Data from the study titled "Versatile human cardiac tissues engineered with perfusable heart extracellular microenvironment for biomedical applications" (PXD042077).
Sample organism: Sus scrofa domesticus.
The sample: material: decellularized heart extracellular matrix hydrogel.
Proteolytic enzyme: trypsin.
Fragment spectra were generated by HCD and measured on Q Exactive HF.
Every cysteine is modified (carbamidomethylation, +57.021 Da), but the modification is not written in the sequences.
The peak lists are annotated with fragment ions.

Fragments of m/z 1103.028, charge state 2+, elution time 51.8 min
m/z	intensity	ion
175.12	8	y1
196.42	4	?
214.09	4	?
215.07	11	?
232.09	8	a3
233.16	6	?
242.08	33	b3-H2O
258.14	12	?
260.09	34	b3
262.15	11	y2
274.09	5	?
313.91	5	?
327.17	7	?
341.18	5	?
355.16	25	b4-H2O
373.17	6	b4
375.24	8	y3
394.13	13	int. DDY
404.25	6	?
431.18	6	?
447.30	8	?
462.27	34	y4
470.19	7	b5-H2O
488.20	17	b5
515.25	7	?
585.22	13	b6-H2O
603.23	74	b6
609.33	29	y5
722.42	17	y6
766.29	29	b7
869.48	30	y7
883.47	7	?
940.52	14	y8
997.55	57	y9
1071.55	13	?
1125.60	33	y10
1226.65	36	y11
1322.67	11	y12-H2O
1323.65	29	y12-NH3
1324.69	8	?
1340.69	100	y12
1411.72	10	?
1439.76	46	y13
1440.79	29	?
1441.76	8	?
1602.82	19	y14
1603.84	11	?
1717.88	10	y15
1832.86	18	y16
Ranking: {"GDSLDDYVNTQGAFLFSLSR": "secure, 99%"}
Mods: none
Elemental formula: C97H145N25O34
Matched intensity: 82%
Backbone bonds with an ion: 17 of 19
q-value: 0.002
Neutral mass: 2204.041 Da
Specificity: one end was not made by the enzyme
Stretches of unproven order: G1-S3